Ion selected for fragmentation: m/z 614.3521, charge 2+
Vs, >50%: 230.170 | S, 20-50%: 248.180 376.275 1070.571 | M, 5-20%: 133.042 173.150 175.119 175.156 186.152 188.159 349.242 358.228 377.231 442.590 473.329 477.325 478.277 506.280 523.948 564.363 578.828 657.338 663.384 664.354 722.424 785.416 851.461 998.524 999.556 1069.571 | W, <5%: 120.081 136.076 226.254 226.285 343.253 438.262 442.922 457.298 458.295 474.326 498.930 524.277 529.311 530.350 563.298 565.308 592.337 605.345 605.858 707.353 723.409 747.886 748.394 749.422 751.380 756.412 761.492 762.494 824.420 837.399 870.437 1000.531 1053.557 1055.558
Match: (+229.16)-FEGTSTK(+229.16)
Confidence in the match: 0.99
Mods: a TMT 6/10/11-plex tag on the N-terminus and a TMT 6/10/11-plex tag on K7
Calculated mass: 1226.6912 Da
Precursor error: -1.3 ppm
Intensity explained: 39%
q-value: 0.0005
Protein match: Neuronal acetylcholine receptor subunit alpha-5 (CHRNA5, P30532)
Precursor neutral mass: 1226.690 Da
Fragment matches: imm(F) = 120.081; whole tag = 230.170; a1 = 349.242; y1 = 376.275; y2 = 477.325; a2 = 478.277; b2 = 506.280; b3 = 563.298; y3 = 564.363; prec-H2O++ = 605.345; b4 = 664.354; y5 = 722.424; b5 = 751.380; y6 = 851.461

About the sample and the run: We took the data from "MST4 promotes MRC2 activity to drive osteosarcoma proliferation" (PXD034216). The sample was prepared from Homo sapiens. Sample details: strain: SaOS-2; material: osteosarcoma cells; tmt mix: MST4 overexpression and empty vector control, three replicates each. Digestion: trypsin. Acquired on Orbitrap Fusion with HCD.